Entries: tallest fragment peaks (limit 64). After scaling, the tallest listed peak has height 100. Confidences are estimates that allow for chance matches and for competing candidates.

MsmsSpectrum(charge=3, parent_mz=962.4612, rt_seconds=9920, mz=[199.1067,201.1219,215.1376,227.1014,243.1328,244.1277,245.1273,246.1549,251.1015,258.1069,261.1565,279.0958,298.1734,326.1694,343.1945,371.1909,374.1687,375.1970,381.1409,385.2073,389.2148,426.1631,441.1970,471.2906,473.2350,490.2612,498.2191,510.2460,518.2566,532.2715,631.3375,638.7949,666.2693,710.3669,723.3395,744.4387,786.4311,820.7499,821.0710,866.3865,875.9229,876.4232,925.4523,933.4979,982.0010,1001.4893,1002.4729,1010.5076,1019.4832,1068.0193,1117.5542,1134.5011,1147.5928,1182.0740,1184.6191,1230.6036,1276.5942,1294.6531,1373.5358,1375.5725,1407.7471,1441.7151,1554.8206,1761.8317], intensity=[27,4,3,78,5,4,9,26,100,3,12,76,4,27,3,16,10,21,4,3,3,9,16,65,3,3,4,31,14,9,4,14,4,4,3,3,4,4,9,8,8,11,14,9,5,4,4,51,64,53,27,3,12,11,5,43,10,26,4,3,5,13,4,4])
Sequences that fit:
1. DYFPEVN[Deamidated]GIVFLVDAADPERFDEAR (0.99)
Molecular formula: C131H189N31O43
Precursor mass error: +2.2 ppm
Intensity explained: 74%
Bonds covered: 14 of 24
Observed mass: 2884.362 Da
Fragment assignments:
- 246.1549: y2
- 375.1970: y3
- 1019.4832: y8
- 510.2460: y8^2+
- 1134.5011: y9
- 1276.5942: y11
- 638.7949: y11^2+
- 875.9229: y15^2+
- 925.4523: y16^2+
- 982.0010: y17^2+
- 1010.5076: y18^2+
- 1068.0193: y19^2+
- 1117.5542: y20^2+
- 1182.0740: y21^2+
- 1230.6036: y22^2+
- 279.0958: b2
- 426.1631: b3
- 251.1015: a2
- 199.1067: PE-CO internal
- 227.1014: PE internal
- 245.1273: FP internal
- 258.1069: DAA internal
- 261.1565: FL internal
- 326.1694: PEV internal
- 374.1687: FPE internal
- 385.2073: VN[Deamidated]GI internal
- 441.1970: PEVN[Deamidated] internal
- 473.2350: FPEV internal
- 498.2191: PEVN[Deamidated]G internal
- 876.4232: y15^2+ 13C

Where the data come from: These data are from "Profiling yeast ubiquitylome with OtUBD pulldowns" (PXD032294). Sample from Saccharomyces cerevisiae. Conditions of this sample: material: whole cell lysate, affinity pulldown eluate; medium: YPD; time: mid-exponential phase. Peptides were generated by digestion with trypsin. The instrument in this experiment was Q Exactive.